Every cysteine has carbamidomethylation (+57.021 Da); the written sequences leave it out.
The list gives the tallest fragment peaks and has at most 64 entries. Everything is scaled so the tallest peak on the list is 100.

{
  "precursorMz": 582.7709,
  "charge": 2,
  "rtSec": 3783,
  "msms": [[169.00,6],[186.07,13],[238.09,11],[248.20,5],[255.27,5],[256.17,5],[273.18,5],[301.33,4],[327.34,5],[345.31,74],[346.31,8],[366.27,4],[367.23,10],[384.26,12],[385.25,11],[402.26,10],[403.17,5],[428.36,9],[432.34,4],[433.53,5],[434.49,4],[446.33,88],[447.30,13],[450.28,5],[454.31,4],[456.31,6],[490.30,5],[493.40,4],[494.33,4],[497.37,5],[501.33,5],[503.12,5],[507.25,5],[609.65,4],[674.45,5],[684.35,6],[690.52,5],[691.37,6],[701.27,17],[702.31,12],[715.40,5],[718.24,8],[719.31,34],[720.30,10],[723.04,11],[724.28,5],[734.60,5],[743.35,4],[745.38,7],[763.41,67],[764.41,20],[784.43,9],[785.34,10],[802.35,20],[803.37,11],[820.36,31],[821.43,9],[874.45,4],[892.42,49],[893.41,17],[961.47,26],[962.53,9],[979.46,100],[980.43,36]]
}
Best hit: GQSEWMTPTK (prob. 0.99)
Calculated monoisotopic mass: 1163.5281 Da
Precursor error: -0.7 ppm
Intensity explained: 76%
Cleavages seen: 6 of 9
From protein: PilZ domain-containing protein (Bd1996, Q6MLL2)
Fragment annotation: 979.46 is y(8), 446.33 is y(4), 345.31 is y(3), 763.41 is y(6), 892.42 is y(7), 980.43 is y(8) isotope, 719.31 is b(6), 820.36 is b(7), 961.47 is y(8)-H2O, 802.35 is b(7)-H2O, 764.41 is y(6) isotope, 893.41 is y(7) isotope, 701.27 is b(6)-H2O, 447.30 is y(4) isotope, 186.07 is b(2), 384.26 is b(4)-H2O, 402.26 is b(4), 720.30 is b(6) isotope, 962.53 is y(8)-H2O isotope, 428.36 is y(4)-H2O, 821.43 is b(7) isotope, 745.38 is y(6)-H2O, 169.00 is b(2)-NH3, 490.30 is y(8)^2+, 273.18 is b(3), 248.20 is y(2), 255.27 is b(3)-H2O, 874.45 is y(7)-H2O

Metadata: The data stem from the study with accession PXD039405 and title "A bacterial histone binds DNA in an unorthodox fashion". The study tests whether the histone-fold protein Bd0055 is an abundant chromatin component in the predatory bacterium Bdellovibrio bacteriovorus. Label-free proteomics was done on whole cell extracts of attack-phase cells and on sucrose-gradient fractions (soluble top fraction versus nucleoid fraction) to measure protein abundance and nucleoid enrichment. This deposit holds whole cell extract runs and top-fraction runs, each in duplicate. Recorded for this sample: organism: Bdellovibrio bacteriovorus; material: cells; extract: sucrose gradient top fraction (soluble cytosolic proteins); method: LTQ Orbitrap Velos, CID, 120 min stepped gradient. The protein sample was treated with trypsin for digestion. Fragmentation by CID. MS2 resolution: low (0.5 m/z tolerance).